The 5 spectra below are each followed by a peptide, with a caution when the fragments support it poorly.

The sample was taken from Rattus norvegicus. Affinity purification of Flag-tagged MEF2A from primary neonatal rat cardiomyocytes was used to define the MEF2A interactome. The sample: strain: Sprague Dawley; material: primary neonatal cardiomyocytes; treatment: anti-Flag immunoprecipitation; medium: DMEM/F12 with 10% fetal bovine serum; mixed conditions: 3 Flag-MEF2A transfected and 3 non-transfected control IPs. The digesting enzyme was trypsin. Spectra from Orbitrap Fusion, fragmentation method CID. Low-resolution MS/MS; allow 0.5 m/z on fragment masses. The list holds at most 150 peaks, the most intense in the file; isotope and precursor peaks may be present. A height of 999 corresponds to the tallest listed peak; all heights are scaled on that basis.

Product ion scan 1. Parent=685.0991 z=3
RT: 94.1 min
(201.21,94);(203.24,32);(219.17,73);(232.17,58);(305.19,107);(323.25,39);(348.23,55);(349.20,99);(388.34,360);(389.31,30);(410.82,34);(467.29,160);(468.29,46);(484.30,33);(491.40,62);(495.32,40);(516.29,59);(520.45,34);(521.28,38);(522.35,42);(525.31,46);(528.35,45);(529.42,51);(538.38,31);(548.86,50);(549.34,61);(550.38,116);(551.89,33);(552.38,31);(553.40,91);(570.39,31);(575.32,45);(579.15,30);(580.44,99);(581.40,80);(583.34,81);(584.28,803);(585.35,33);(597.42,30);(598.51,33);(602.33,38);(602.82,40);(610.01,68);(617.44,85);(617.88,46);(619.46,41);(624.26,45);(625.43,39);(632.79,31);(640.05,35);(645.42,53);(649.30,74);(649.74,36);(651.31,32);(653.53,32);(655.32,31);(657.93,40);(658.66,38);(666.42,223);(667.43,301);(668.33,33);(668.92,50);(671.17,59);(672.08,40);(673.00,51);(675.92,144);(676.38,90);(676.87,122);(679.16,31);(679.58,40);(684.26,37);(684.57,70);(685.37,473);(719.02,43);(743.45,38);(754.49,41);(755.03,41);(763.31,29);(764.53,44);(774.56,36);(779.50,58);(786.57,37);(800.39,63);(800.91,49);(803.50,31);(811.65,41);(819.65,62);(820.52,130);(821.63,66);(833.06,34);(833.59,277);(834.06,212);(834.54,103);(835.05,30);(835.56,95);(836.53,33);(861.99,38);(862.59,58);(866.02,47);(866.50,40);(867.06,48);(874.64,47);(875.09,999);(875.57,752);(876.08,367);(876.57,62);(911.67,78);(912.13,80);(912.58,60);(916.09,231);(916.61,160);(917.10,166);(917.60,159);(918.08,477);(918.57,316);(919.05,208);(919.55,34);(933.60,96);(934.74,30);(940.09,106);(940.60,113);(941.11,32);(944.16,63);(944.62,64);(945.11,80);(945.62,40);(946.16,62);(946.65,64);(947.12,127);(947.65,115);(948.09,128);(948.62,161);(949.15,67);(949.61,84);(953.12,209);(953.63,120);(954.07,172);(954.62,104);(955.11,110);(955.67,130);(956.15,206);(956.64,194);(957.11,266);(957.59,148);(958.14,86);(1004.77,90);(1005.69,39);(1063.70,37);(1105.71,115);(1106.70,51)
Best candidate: K(itraq8)IAFAITAIK(itraq8)GVGR
Probability: 0.90
Next best: none close
Modified residues: an iTRAQ 8-plex tag on K1 and an iTRAQ 8-plex tag on K10 | Calculated monoisotopic mass: 2052.3033 Da | Backbone bonds with an ion: 8 of 13 | Measured neutral mass: 2052.275 Da
Labelled peaks: y_2 (232.17) | y_4 (388.34) | y_4+i (389.31) | y_6(2+) (467.29) | y_8(2+) (553.40) | b_3 or b_9(2+) (617.44) | b_4 (764.53) | y_5 (820.52) | y_5+i (821.63) | b_10(2+) (833.59) | y_6-17 (916.61) | y_6 (933.60) | y_6+i (934.74) | b_13(2+) (940.09) | b_6 (948.62) | y_7 (1004.77) | y_7+i (1005.69) | y_8 (1105.71) | y_8+i (1106.70)

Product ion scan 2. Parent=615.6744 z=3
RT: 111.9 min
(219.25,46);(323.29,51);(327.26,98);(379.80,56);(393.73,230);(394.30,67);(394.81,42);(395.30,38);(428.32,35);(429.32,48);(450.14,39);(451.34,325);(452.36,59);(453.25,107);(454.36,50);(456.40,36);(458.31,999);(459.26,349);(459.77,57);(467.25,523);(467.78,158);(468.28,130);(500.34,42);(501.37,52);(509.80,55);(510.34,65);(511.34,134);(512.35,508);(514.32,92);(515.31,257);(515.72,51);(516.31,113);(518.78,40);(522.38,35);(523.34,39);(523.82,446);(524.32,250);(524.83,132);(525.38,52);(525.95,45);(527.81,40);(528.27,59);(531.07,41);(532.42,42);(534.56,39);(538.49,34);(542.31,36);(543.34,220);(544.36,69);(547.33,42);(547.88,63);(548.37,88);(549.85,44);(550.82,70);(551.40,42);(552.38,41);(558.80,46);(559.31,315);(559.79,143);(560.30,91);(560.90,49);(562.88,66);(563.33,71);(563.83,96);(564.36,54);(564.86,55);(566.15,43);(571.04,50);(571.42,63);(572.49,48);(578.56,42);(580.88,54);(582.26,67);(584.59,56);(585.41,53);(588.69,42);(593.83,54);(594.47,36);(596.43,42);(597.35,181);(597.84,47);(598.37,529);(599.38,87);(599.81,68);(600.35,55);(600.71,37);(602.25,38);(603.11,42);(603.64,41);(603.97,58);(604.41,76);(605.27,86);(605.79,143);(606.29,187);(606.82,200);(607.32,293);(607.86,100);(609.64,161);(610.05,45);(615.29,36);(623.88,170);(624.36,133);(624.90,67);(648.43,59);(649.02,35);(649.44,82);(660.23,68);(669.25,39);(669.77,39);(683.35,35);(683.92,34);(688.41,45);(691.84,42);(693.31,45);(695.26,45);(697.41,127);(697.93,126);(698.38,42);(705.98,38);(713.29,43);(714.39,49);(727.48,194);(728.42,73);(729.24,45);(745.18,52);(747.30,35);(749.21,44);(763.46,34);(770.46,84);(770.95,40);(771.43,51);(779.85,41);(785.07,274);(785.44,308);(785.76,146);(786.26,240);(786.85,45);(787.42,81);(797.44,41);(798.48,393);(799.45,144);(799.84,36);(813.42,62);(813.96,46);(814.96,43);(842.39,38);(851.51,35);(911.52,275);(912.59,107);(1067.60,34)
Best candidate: (itraq8)-MVNHFIAEFK(itraq8) isolated at M+1
Probability: 0.75
Next best: (itraq8)-MVN(deam)HFIAEFK(itraq8) (0.10)
A deamidated peptide is hard to tell from a heavier isotope of the unmodified one.
Measured neutral mass: 1844.001 Da (M+1 peak)
Labelled peaks under the best match: b_4(2+) (393.73) | y_1 (451.34) | y_1+i (452.36) | b_5-18(2+) (458.31) | b_5(2+) (467.25) | b_6(2+) (523.82) | b_7(2+) (559.31) | y_2 (598.37) | y_2+i (599.38) | precursor-18(3+) (609.64) | b_8(2+) (623.88) | b_3 (649.44) | b_9(2+) (697.41) | y_3 (727.48) | y_3+i (728.42) | y_4 (798.48) | y_4+i (799.45) | y_5 (911.52) | y_5+i (912.59)

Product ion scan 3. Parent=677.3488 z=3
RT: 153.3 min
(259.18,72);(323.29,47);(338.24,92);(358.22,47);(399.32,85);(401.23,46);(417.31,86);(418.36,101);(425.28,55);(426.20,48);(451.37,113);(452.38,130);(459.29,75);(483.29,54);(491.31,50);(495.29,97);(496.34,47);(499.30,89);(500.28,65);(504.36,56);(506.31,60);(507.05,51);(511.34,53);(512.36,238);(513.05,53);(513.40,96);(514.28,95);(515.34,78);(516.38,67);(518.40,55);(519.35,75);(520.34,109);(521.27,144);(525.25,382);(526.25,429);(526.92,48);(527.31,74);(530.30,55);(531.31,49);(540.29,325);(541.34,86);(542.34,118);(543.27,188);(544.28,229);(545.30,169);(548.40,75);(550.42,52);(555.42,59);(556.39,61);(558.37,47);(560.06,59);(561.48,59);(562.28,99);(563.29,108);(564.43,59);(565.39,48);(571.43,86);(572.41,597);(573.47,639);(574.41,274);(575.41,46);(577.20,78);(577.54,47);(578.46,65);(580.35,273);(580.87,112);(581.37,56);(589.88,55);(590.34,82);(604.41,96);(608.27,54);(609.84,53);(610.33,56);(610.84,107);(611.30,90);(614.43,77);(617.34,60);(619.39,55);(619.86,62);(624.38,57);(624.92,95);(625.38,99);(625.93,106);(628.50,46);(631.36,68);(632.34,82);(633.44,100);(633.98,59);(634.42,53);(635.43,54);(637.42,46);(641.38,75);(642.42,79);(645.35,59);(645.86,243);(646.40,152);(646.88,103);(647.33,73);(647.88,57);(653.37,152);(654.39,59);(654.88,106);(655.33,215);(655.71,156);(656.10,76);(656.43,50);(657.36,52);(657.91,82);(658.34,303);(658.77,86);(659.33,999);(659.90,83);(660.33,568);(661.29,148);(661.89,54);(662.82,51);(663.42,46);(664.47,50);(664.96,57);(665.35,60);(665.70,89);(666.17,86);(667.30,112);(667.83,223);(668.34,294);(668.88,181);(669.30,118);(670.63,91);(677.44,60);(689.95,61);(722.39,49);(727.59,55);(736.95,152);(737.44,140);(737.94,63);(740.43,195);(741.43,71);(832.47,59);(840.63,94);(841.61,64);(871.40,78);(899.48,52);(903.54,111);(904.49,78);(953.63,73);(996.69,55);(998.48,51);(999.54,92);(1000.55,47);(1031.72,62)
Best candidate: (itraq8)-IWDLAQQMSLN(deam)SYR
Probability: 0.85
Next best: none close
Modified residues: an iTRAQ 8-plex tag on the N-terminus and deamidation on N11 | Calculated monoisotopic mass: 2029.0246 Da | Backbone bonds with an ion: 11 of 13 | Measured neutral mass: 2029.025 Da
Labelled peaks: y_2 (338.24) | b_1 (418.36) | y_3 (425.28) | y_4 (540.29) | y_4+i (541.34) | b_7(2+) (580.35) | b_2 (604.41) | b_8(2+) (645.86) | y_5 (653.37) | y_5+i (654.39) | y_6 (740.43) | y_6+i (741.43) | b_4 (832.47) | y_7 (871.40) | b_5 (903.54) | b_5+i (904.49) | y_8 (999.54) | y_8+i (1000.55) | b_6 (1031.72)

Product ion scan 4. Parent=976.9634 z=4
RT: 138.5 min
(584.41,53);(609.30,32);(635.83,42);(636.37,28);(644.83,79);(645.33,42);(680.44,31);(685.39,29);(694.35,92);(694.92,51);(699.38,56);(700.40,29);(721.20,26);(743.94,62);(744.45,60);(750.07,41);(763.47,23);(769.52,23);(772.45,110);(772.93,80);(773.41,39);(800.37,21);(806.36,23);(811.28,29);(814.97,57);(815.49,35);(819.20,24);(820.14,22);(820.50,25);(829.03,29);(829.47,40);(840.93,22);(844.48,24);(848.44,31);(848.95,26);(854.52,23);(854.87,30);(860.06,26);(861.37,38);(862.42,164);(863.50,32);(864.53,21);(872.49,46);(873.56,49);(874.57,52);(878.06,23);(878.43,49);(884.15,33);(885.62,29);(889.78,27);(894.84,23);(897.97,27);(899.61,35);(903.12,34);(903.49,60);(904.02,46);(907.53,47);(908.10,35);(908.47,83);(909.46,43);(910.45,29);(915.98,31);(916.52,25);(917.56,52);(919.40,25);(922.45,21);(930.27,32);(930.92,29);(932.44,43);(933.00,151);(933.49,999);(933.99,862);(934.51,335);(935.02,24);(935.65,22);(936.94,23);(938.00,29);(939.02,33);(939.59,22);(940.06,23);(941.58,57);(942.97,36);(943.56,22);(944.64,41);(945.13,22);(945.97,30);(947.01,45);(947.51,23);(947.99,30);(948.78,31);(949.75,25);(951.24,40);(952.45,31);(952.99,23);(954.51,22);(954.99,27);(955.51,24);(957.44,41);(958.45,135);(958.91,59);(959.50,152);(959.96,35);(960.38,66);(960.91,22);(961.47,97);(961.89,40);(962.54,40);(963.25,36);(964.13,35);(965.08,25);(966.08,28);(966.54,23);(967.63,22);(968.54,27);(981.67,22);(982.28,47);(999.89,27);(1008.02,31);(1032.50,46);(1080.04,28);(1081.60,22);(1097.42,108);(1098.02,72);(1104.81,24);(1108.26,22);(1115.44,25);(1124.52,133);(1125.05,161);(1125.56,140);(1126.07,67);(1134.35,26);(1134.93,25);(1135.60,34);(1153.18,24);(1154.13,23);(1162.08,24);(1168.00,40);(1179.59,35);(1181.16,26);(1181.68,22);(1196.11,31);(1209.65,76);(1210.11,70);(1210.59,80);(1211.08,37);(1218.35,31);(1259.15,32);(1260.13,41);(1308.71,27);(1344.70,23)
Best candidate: (itraq8)-VEMEDAHTAVVGIPHGLEDWSFFAVYDGHAGSR isolated at M+1
Probability: 0.99
Next best: none close
Modified residues: an iTRAQ 8-plex tag on the N-terminus | Calculated monoisotopic mass: 3902.8629 Da | Backbone bonds with an ion: 9 of 32 | Measured neutral mass: 3903.824 Da (M+1 peak)
Labelled peaks: b_10(2+) (694.35) | y_7 (699.38) | y_7+i (700.40) | b_12(2+) (772.45) | y_8 (862.42) | y_8+i (863.50) | b_5 (908.47) | b_5+i (909.46) | b_23(3+) (958.45) | y_9 (961.47) | y_20(2+) (1124.52) | y_11 (1179.59)

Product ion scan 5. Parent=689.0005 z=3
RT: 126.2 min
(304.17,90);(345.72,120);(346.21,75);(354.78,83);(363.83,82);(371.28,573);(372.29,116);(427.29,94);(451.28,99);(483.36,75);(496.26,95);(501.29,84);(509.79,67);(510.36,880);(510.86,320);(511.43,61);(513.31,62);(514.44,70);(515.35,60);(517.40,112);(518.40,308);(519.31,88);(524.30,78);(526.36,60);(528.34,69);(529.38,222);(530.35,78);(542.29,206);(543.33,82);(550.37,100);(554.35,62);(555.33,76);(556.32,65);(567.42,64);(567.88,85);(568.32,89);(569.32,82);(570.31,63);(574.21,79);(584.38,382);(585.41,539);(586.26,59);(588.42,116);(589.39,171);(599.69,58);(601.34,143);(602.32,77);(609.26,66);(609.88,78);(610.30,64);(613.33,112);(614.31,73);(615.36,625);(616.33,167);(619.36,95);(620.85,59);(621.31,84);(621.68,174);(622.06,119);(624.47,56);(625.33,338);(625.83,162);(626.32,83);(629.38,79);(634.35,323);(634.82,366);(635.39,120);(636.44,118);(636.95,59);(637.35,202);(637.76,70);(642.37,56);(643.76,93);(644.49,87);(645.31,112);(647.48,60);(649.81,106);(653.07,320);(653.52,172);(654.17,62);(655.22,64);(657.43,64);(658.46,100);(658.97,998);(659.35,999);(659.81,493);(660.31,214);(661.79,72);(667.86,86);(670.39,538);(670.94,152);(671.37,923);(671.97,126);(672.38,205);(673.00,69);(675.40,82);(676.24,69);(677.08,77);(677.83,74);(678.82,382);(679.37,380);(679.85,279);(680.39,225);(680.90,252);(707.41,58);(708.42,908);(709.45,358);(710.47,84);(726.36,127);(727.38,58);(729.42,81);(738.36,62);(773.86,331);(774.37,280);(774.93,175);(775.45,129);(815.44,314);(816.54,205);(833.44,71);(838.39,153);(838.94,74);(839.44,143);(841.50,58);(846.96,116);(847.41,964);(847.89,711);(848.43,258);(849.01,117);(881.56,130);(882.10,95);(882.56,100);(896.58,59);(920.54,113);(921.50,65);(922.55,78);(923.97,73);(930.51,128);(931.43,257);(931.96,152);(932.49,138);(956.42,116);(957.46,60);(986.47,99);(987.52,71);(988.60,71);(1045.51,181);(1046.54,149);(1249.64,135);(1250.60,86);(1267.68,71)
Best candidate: (itraq8)-SSASAPDVDDPEAFPALA isolated at M+1
Probability: 0.90
Next best: none close
Modified residues: an iTRAQ 8-plex tag on the N-terminus | Calculated monoisotopic mass: 2063.0002 Da | Backbone bonds with an ion: 11 of 17 | Measured neutral mass: 2063.980 Da (M+1 peak)
Labelled peaks: y_4 (371.28) | y_4+i (372.29) | a_2 (451.28) | y_5 (518.40) | y_5+i (519.31) | b_3 (550.37) | b_9(2+) (567.88) | y_6 (589.39) | b_4-18 (619.36) | b_10(2+) (625.33) | b_4 (637.35) | b_5 (708.42) | b_5+i (709.45) | b_13(2+) (773.86) | y_8 (815.44) | y_8+i (816.54) | b_14(2+) (847.41) | b_7 (920.54) | b_7+i (921.50) | y_9 (930.51) | b_16(2+) (931.43) | y_10 (1045.51) | y_10+i (1046.54) | b_10 (1249.64) | b_10+i (1250.60)